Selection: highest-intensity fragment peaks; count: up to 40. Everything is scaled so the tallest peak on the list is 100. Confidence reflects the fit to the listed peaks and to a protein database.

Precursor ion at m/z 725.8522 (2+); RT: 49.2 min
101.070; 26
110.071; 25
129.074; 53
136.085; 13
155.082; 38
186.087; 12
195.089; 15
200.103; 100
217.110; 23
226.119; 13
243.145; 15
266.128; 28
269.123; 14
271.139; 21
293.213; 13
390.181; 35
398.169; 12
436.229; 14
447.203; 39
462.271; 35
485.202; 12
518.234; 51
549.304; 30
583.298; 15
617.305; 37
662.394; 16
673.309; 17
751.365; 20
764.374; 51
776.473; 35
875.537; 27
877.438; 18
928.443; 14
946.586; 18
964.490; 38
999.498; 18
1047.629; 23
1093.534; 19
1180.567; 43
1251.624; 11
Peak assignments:
390.181 y3
447.203 y4
518.234 y5
617.305 y6
764.374 y7
964.490 y9
1093.534 y10
1180.567 y11
200.103 b3
271.139 b4
101.070 a2
243.145 a4
195.089 int. GH
266.128 int. AGH
110.071 imm(H)
Best hit: GAAASESLFVAGHAY (99%)
Formula: C65H95N17O21 | Calculated monoisotopic mass: 1449.6888 Da | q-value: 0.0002 | Order taken from the database: G1-A3, S7-L8, H13-Y15

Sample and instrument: Material from Acipenser baerii was analysed. Comparative proteomic study of eggs and ovarian fluid collected from the same five hormonally stimulated Siberian sturgeon females in the spawning season. The aim was to characterise the protein composition of both materials and identify differentially abundant proteins and their functions. The digesting enzyme was trypsin. The instrument in this experiment was Orbitrap Exploris 480.